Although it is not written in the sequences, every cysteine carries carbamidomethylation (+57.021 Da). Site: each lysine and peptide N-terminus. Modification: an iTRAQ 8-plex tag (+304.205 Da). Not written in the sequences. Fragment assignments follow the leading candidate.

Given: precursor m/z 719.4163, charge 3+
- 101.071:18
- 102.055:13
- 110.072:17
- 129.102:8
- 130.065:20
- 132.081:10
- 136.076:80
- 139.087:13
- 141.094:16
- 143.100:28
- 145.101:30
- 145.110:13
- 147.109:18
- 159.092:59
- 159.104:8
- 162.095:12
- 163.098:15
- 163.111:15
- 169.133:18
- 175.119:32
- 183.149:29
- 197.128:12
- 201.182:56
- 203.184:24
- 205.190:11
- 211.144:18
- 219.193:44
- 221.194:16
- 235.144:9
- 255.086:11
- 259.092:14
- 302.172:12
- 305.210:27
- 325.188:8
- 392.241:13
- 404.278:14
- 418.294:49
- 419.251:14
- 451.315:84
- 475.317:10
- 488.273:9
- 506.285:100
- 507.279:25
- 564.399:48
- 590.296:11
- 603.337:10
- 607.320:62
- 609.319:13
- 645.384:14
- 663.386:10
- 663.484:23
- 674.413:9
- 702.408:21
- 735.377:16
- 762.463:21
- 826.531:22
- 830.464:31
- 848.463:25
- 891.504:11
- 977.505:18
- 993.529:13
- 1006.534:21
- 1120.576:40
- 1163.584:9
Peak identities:
451.32,y1
564.40,y2
826.53,y4
418.29,b1
475.32,b2
663.39,b4
762.46,b5
891.50,b6
1006.53,b7
1120.58,b8
645.38,b4-H2O
325.19,int(NPL)
102.06,imm. E
136.08,imm. Y
305.21,tag ion
Possible sequences:
1. IGSTVEDNPLYVLK 99%
Modified residues: only the fixed ones; Chemical formula: C84[13C]14H162N22[15N]2O29; Calculated monoisotopic mass: 2155.2350 Da; Share of listed intensity explained: 30%; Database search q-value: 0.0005; Protein: Mast cell carboxypeptidase A (CPA3, P15088); Location: 145-158; Observed mass: 2155.227 Da; Residues the ladder does not order: S3-T4, P9-L10, Y11-V12

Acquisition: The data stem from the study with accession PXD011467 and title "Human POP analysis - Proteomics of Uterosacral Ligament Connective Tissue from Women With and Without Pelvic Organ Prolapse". Organism: Homo sapiens. Recorded for this sample: material: uterosacral ligament connective tissue. Proteolytic enzyme: trypsin. Tandem mass spectra were obtained on Q Exactive.